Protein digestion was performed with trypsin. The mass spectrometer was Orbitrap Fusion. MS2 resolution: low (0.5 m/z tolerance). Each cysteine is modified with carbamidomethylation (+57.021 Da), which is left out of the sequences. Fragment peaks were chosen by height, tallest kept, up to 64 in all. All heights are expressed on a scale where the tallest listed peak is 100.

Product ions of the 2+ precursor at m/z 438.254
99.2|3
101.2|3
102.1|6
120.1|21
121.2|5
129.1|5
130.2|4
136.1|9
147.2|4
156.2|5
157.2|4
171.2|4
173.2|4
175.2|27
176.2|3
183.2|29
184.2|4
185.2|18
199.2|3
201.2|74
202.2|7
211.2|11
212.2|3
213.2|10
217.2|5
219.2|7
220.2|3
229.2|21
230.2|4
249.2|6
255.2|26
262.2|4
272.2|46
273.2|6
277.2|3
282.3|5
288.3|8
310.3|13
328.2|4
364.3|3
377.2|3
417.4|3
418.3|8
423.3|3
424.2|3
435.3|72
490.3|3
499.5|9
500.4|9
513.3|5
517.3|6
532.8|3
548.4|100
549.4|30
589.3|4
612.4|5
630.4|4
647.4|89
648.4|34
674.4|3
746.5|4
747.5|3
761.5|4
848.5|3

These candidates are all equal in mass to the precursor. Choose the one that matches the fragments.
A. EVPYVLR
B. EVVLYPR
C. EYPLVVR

EVVLYPR (B). Matched b and y ions per candidate: 5 for A, 8 for B and 2 for C.

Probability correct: 99%
Ions assigned: 175.2 (y1); 272.2 (y2); 435.3 (y3); 548.4 (y4); 647.4 (y5); 746.5 (y6); 229.2 (b2); 328.2 (b3); 255.2 (y2-NH3); 417.4 (y3-H2O); 418.3 (y3-NH3); 630.4 (y5-NH3); 211.2 (b2-H2O); 310.3 (b3-H2O); 423.3 (b4-H2O); 102.1 (a1); 201.2 (a2); 136.1 (Y immonium); 549.4 (y4 iso1); 648.4 (y5 iso1)